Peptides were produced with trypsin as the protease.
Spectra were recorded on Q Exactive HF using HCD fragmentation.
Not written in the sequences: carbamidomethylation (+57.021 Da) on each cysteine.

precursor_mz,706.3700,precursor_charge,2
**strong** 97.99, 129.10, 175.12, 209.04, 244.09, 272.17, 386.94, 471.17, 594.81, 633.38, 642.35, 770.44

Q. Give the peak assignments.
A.
y1 175.12
y2 272.17
y5 633.38
y6 770.44
y11(2+) 642.35
b3 244.09

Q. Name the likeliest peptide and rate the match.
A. GADIEGVHYVVPR [confident]